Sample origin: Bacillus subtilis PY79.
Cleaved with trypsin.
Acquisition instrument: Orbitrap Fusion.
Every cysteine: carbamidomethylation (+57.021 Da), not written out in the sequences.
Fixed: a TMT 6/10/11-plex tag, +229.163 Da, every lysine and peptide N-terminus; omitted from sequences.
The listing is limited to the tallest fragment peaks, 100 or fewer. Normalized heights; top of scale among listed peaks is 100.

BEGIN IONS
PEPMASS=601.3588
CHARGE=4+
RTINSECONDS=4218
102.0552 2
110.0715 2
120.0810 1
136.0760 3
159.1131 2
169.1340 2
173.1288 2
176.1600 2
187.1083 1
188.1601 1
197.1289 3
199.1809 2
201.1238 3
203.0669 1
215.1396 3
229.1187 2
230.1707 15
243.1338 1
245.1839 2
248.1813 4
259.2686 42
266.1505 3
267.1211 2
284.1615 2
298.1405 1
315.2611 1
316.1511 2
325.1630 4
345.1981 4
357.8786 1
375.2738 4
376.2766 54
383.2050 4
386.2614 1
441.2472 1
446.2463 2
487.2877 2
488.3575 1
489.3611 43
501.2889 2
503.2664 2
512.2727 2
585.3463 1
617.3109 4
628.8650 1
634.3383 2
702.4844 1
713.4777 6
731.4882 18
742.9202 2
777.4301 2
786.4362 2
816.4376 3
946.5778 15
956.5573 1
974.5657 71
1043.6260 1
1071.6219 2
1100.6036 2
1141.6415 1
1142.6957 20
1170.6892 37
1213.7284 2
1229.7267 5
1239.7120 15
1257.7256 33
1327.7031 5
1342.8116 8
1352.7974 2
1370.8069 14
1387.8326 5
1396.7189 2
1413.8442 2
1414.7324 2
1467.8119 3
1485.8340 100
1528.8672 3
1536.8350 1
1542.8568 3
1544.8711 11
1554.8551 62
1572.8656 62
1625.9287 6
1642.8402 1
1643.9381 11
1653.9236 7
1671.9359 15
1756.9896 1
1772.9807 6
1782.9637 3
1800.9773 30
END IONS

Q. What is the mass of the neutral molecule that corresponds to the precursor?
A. Neutral mass = 4 × (m/z − 1.00728) = 2401.406 Da.

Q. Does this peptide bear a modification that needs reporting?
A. None.

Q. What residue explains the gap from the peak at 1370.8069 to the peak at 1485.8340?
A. Gap 115.0271: aspartate (D), residue mass 115.0269.

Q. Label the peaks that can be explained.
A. y1 +K (376.28), y2 +I (489.36), y2 2+ (245.18), y4 +EL (731.49), b1 +D (345.20), b2 +T (446.25), b3 +G (503.27), b4 +N (617.31), b5 +K (974.57), b6 +P (1071.62), b7 +V (1170.69), b8 +S (1257.73), b9 +L (1370.81), b10 +D (1485.83), b11 +S (1572.87), b12 +V (1671.94), b13 +E (1800.98), y4-H2O (713.48), b5-H2O (956.56), b8-H2O (1239.71), b9-H2O (1352.80), b10-H2O (1467.81), b11-H2O (1554.86), b12-H2O (1653.92), b13-H2O (1782.96), a5 (946.58), a6 (1043.63), a7 (1142.70), a8 (1229.73), a9 (1342.81), a11 (1544.87), a12 (1643.94), a13 (1772.98), int VS-CO (159.11), int PV-CO (169.13), int SL-CO (173.13), int VS (187.11), int PV (197.13), int SL (201.12), int DS (203.07), int EL-CO (215.14), int LD (229.12), int EL (243.13), int PVS-H2O (266.15), int PVS (284.16), int SLD-H2O (298.14), int SLD (316.15), int PVSLD (512.27), Imm-E (102.06), cleaved tag (230.17)

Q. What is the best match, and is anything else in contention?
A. DTGNKPVSLDSVELIK
Confidence in the match: firm

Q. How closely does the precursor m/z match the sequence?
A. Error +1.0 ppm vs. calculated m/z 601.3582.

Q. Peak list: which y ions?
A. y1, y2 and y4.